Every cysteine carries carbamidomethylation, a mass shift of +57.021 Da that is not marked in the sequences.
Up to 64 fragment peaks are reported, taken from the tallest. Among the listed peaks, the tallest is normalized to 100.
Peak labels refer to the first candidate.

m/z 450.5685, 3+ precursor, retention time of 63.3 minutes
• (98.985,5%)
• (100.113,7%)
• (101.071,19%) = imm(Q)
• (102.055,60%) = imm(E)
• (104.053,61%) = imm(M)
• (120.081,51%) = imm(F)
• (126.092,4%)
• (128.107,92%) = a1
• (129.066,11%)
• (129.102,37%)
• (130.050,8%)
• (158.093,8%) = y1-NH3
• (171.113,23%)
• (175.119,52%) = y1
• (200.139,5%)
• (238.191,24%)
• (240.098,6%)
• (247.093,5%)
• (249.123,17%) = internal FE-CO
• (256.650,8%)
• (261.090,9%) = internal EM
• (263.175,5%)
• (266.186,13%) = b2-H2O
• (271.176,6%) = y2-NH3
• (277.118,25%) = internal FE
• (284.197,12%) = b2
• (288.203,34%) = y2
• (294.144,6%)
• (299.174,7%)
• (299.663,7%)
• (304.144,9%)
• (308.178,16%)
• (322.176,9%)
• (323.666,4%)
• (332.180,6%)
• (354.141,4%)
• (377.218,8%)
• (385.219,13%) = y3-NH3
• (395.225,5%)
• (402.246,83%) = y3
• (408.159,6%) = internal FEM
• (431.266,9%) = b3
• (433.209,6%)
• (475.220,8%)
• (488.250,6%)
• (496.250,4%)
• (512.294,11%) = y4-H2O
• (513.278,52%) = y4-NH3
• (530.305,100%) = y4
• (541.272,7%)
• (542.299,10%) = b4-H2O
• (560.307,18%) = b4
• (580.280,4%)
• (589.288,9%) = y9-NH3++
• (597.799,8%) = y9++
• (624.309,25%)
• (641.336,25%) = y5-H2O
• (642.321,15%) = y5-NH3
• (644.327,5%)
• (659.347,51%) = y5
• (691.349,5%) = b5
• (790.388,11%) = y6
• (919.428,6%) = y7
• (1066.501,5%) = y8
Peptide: (ac)-IKFEMEQNLR
ID confidence: 0.99
Modifications: acetylation on the N-terminus
Molecular formula: C59H96N16O18S
Order taken from the database: none

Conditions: Taxonomy: Homo sapiens. Sample details: strain: A549; material: cells; treatment: TNF-alpha; extract: FLAG-TNF receptor complex pull-down, in-gel digestion; method: SILAC labelling; fraction: 8. Proteolytic enzyme: trypsin. The experiment used HCD for fragmentation.